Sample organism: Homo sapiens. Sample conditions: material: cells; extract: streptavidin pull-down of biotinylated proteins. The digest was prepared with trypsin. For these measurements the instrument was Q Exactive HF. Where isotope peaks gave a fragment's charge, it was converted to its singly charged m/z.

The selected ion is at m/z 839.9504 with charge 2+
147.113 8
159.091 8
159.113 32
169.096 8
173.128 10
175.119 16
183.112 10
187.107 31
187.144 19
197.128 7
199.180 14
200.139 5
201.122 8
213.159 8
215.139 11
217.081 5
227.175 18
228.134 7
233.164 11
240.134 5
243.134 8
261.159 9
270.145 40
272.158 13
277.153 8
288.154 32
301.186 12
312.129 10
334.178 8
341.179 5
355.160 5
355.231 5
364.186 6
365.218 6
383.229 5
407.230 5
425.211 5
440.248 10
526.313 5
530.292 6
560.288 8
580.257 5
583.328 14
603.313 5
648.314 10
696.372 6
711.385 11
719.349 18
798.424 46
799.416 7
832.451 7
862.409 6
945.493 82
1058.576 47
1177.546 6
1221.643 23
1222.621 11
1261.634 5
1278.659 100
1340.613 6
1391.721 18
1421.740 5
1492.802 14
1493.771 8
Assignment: SVTLGYLFSQGHLTR [99%]
Chemical formula: C76H119N21O22
Mass error: +1.4 ppm
Matched intensity: 73%
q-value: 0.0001
Source protein: Double-stranded RNA-specific adenosine deaminase (ADAR, P55265)
Location: 1064-1078
Organism: Homo sapiens
Precursor neutral mass: 1677.886 Da
Order not fixed by the main ion series: S1-V2, H12-T14
Explained peaks:
147.113 8 ?
159.091 8 ?
159.113 32 a(2)
169.096 8 b(2)-H2O
173.128 10 internal VT-CO
175.119 16 y(1)
183.112 10 internal VT-H2O
187.107 31 b(2)
187.144 19 internal TL-CO
197.128 7 internal TL-H2O
199.180 14 ?
200.139 5 ?
201.122 8 internal VT
213.159 8 ?
215.139 11 internal TL
217.081 5 ?
227.175 18 ?
228.134 7 ?
233.164 11 internal LF-CO
240.134 5 ?
243.134 8 ?
261.159 9 internal LF
270.145 40 b(3)-H2O
272.158 13 internal TLG
277.153 8 internal YL
288.154 32 b(3)
301.186 12 ?
312.129 10 ?
334.178 8 internal LGY
341.179 5 ?
355.160 5 ?
355.231 5 ?
364.186 6 ?
365.218 6 ?
383.229 5 b(4)-H2O
407.230 5 ?
425.211 5 ?
440.248 10 b(5)-H2O
526.313 5 y(4)
530.292 6 ?
560.288 8 ?
580.257 5 ?
583.328 14 y(5)
603.313 5 b(6)-H2O
648.314 10 ?
696.372 6 y(12)²⁺
711.385 11 y(6)
719.349 18 ?
798.424 46 y(7)
799.416 7 ?
832.451 7 ?
862.409 6 ?
945.493 82 y(8)
1058.576 47 y(9)
1177.546 6 ?
1221.643 23 y(10)
1222.621 11 ?
1261.634 5 y(11)-NH3
1278.659 100 y(11)
1340.613 6 ?
1391.721 18 y(12)
1421.740 5 ?
1492.802 14 y(13)
1493.771 8 ?